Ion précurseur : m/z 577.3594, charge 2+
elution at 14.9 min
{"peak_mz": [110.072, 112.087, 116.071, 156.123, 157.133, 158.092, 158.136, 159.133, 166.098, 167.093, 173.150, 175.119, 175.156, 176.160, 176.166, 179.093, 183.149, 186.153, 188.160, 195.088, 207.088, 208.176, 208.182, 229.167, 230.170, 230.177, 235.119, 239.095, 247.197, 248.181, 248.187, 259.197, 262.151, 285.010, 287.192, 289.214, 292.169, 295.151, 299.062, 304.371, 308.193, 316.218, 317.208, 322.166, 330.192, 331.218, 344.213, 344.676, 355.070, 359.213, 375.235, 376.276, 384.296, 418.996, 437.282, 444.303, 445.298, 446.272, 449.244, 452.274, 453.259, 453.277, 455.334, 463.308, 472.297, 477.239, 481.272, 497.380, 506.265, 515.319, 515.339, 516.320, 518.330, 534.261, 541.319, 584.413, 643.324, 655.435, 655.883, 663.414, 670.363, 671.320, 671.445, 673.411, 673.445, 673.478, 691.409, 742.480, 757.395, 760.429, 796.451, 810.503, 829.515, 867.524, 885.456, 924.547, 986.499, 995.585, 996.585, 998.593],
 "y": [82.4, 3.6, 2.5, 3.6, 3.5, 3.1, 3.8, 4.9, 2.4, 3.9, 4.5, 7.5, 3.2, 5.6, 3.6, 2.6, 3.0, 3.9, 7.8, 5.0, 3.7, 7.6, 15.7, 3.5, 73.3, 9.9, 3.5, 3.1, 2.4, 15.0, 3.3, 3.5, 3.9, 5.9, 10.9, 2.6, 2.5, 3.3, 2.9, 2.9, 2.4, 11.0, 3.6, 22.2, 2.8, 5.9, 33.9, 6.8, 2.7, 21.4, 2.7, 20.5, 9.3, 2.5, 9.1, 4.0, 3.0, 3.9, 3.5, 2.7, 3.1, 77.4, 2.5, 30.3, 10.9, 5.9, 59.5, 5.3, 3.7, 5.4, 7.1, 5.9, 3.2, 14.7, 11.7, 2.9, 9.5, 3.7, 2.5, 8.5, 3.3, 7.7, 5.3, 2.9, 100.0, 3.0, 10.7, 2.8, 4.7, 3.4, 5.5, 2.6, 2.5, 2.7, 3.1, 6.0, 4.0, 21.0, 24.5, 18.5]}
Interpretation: [+229.1629]-GGHPLSK[+229.1629]
Conf.: very likely
Matched intensity: 54%; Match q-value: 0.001; Protein: Copper chaperone for superoxide dismutase (CCS, O14618); Residues: 210-216; Protein's organism: Homo sapiens; Neutral mass: 1152.704 Da
Assignments: 110.072 = H immonium; 167.093 = internal GH-CO; 195.088 = internal GH; 230.170 = whole tag; 235.119 = internal HP; 259.197 = a1; 287.192 = b1; 316.218 = a2; 344.213 = b2; 376.276 = y1; 445.298 = y2-H2O; 453.277 = a3; 463.308 = y2; 481.272 = b3; 655.435 = y4-H2O; 663.414 = a5; 673.445 = y4; 691.409 = b5; 760.429 = b6-H2O; 810.503 = y5; 867.524 = y6

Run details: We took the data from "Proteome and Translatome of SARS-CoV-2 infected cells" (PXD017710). The sample was obtained from Homo sapiens. Recorded for this sample: run type: fraction series; material: cells; fraction: 8. Digestion enzyme: trypsin. MS instrument: Q Exactive HF | fragmentation: HCD.